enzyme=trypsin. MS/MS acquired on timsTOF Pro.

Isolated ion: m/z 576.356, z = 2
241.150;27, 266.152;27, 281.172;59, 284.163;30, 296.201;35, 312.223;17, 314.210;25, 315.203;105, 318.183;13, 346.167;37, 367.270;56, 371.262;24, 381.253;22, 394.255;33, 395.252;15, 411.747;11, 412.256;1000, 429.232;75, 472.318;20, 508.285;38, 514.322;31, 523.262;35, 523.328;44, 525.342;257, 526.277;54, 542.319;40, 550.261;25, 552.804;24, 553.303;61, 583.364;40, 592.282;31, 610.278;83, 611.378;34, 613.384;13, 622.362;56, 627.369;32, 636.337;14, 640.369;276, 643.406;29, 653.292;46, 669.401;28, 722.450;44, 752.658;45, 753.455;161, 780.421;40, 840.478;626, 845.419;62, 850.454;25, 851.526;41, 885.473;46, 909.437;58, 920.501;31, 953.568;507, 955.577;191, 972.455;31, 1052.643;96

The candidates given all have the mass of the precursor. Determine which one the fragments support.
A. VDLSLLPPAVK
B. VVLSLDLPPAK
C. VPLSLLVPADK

Option B. Count the b and y ions that match: 1 for A, 10 for B and 2 for C.

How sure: 99%
Fragment matches: 266.152: PPA internal; 312.223: b3; 314.210: LSL internal; 315.203: y3; 381.253: b4-H2O; 411.747: y8-H2O++; 412.256: y4; 429.232: LSLD internal; 525.342: y5; 622.362: y6-H2O; 627.369: b6; 640.369: y6; 722.450: b7-H2O; 753.455: y7; 840.478: y8; 953.568: y9; 1052.643: y10